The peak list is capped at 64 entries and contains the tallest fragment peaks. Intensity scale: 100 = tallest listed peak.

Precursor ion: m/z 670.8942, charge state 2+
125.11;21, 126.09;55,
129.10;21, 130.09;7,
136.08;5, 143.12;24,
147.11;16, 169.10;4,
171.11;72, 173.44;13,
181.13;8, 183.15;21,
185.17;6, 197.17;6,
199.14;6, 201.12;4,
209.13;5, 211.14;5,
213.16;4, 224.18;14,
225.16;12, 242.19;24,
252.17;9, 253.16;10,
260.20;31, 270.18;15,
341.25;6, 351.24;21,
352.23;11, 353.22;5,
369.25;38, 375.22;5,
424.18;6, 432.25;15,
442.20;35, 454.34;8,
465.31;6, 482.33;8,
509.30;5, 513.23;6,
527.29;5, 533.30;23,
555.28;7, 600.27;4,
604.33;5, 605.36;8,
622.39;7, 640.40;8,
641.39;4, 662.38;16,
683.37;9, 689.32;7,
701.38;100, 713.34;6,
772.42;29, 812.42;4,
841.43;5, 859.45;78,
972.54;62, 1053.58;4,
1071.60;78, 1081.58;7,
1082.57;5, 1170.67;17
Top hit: [Acetyl]-KVVISAPATGDLK
Confidence: probable, 90%
Next best: nothing close
Elemental formula: C60H105N15O19
Theoretical neutral mass: 1339.7711 Da
Precursor mass error: +2.0 ppm
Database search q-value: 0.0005
Protein match: Glyceraldehyde-3-phosphate dehydrogenase (gap, D5RAR0)
Location: 116-128
Protein's organism: Fusobacterium nucleatum
Observed mass: 1339.774 Da
Order not fixed by the main ion series: none
Fragment matches: {"y1": 147.11, "y2": 260.20, "y3": 375.22, "y4": 432.25, "y5": 533.30, "y6": 604.33, "y7": 701.38, "y8": 772.42, "y9": 859.45, "y10": 972.54, "y11": 1071.60, "y12": 1170.67, "b1": 171.11, "b2": 270.18, "b3": 369.25, "b4": 482.33, "b6": 640.40, "b11": 1081.58, "y1-H2O": 129.10, "y1-NH3": 130.09, "y7-H2O": 683.37, "y9-H2O": 841.43, "y11-H2O": 1053.58, "b2-H2O": 252.17, "b2-NH3": 253.16, "b3-H2O": 351.24, "b4-NH3": 465.31, "b6-H2O": 622.39, "a1": 143.12, "a2": 242.19, "a3": 341.25, "a4": 454.34, "parent-NH3(2+)": 662.38, "int AP": 169.10, "int VI-CO": 185.17, "int VV": 199.14, "int IS": 201.12, "int VI": 213.16, "int PATGD": 442.20, "int PATGDL": 555.28}

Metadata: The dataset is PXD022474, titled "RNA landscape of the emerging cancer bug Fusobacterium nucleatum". Organism of origin: Fusobacterium nucleatum subsp. nucleatum ATCC 23726. Sample conditions: strain: ATCC 23726. Peptides were produced with trypsin as the protease. Instrument: Orbitrap Fusion (fragmentation by HCD).